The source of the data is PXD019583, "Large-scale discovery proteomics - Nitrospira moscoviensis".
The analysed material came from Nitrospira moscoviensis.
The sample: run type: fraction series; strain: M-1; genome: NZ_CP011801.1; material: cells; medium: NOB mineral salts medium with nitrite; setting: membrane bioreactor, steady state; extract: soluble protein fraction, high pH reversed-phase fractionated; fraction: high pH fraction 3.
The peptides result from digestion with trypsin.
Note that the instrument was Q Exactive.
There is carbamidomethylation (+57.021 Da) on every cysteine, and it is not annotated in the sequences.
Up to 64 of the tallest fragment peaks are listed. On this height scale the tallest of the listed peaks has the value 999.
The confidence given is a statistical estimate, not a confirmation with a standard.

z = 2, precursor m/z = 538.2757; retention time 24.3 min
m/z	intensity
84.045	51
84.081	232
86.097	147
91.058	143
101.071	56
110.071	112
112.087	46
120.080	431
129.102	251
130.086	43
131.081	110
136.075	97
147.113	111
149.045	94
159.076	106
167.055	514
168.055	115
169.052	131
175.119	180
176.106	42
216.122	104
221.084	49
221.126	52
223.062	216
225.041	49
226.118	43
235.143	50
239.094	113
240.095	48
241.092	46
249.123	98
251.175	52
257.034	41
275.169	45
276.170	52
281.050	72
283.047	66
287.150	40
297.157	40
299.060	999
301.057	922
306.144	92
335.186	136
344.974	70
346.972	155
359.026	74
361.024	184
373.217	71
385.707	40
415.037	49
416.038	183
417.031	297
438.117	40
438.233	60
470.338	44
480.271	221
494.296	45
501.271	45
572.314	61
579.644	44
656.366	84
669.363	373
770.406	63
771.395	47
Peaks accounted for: imm. Q-NH3 (84.045), imm. Q (101.071), imm. R-NH3 (112.087), imm. F (120.080), a2 (131.081), b2 (159.076), y1 (175.119), y2 (276.170), b3 (306.144), y6++ (335.186), y3 (373.217), y7++ (385.707), y4 (501.271), y5 (572.314), y6 (669.363), y7 (770.406)
Putative peptide: SAFTPAQPTR [99%]
Mods: none
Chemical formula: C47H74N14O15
Theoretical neutral mass: 1074.5458 Da
Cleavages seen: 8 of 9
Protein match: Transcriptional activator protein, LysR family (NITMOv2_2984, A0A0K2GEV7)
Position in protein: 115-124
Order not shown by the fragments: S1-A2